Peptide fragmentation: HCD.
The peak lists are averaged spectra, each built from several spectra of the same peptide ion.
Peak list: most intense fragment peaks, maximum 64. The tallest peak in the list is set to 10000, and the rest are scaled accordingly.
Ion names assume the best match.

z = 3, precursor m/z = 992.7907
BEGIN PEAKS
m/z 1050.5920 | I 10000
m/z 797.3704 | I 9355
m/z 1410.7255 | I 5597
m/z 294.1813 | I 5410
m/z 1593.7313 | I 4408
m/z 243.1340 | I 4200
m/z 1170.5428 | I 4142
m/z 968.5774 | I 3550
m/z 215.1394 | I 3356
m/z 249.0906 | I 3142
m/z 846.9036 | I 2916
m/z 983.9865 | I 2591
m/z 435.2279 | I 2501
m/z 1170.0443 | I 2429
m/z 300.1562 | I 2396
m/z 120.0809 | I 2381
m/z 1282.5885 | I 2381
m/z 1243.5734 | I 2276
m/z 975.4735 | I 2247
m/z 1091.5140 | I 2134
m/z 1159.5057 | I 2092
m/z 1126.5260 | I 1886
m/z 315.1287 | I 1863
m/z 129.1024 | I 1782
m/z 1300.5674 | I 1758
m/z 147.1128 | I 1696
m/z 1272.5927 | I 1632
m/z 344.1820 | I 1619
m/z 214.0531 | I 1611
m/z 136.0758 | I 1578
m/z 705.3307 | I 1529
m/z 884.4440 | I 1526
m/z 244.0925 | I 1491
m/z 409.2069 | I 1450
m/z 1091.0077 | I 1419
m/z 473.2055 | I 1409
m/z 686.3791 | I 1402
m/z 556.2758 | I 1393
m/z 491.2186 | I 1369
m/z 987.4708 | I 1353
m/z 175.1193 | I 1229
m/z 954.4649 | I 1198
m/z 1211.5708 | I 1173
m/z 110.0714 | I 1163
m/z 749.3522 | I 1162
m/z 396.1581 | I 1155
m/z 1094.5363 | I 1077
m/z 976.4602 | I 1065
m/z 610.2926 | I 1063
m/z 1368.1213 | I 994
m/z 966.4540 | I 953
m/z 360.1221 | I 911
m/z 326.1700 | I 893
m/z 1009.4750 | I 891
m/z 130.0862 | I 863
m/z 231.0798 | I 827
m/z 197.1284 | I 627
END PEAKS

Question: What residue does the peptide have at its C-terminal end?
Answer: K (lysine).

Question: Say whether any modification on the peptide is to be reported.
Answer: Yes, it is modified: oxidation on M4, oxidation on M8 and carbamidomethylation on C17.

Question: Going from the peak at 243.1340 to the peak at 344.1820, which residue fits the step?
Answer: A residue mass of 101.0477, that of threonine (T), matches the observed gap of 101.0480.

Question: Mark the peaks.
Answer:
| m/z | ion |
|---|---|
| 147.11 | y1 |
| 294.18 | y2 |
| 409.21 | y3 |
| 556.28 | y4 |
| 884.44 | y7 |
| 1159.51 | y9 |
| 1272.59 | y10 |
| 705.33 | y11++ |
| 1593.73 | y13 |
| 797.37 | y13++ |
| 846.90 | y14++ |
| 1091.01 | y18++ |
| 1126.53 | y19++ |
| 1170.04 | y20++ |
| 1243.57 | y21++ |
| 243.13 | b2 |
| 344.18 | b3 |
| 491.22 | b4 |
| 129.10 | y1-H2O |
| 130.09 | y1-NH3 |
| 1094.54 | y19-CH4SO++ |
| 1211.57 | y21-CH4SO++ |
| 326.17 | b3-H2O |
| 473.21 | b4-H2O |
| 215.14 | a2 |
| 197.13 | int VP |
| 231.08 | int TM[+15.9949]-H2O |
| 249.09 | int TM[+15.9949] |
| 396.16 | int TM[+15.9949]F |
| 435.23 | int PSHL |
| 110.07 | imm(H) |
| 120.08 | imm(F) |
| 1091.51 | y18++ 13C |
| 1170.54 | y20++ 13C |

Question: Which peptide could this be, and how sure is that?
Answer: IETM[+15.9949]FSAM[+15.9949]QNVVPSHLC[+57.0215]DTNLFDFK
Confidence: high, 99%

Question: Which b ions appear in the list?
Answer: b2, b3 and b4.